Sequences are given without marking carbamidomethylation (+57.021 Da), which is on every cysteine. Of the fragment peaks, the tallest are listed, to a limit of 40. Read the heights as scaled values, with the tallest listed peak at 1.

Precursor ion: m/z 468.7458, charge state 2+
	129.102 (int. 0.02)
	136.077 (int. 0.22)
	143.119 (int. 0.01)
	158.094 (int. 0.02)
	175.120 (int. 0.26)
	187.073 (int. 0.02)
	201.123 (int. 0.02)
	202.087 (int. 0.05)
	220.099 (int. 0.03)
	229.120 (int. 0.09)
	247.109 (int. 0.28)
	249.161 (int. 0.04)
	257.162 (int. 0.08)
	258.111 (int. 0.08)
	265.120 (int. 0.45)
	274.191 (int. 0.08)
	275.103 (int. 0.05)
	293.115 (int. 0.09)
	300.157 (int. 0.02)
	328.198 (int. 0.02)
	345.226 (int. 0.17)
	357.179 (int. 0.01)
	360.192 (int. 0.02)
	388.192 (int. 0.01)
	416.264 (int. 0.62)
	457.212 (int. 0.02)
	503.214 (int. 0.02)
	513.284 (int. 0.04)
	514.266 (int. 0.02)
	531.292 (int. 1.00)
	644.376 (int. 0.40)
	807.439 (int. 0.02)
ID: EYIDAAVR, probability 99%
Mods: none | Formula: C41H65N11O14 | Calculated mass: 935.4712 Da | Backbone bonds with an ion: 7 of 7 | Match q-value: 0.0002 | Stretches of unproven order: none
Fragment matches: {"y1": 175.120, "y2": 274.191, "y3": 345.226, "y4": 416.264, "y5": 531.292, "y6": 644.376, "y7": 807.439, "b2": 293.115, "y1-NH3": 158.094, "y2-NH3": 257.162, "y3-NH3": 328.198, "y5-H2O": 513.284, "y5-NH3": 514.266, "b2-H2O": 275.103, "b3-H2O": 388.192, "b4-H2O": 503.214, "a2": 265.120, "internal DA": 187.073, "internal ID-CO": 201.123, "internal ID": 229.120, "internal DAA": 258.111, "internal IDA": 300.157, "internal DAAV": 357.179, "Y immonium": 136.077}

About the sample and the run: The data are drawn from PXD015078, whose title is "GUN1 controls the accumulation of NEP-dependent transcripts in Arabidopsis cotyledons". Source species: Arabidopsis thaliana. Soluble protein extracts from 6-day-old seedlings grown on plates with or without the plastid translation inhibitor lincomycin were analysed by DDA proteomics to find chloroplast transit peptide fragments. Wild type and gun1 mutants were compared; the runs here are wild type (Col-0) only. Proteins were proteolysed with trypsin. Measurements were performed with Q Exactive as the instrument.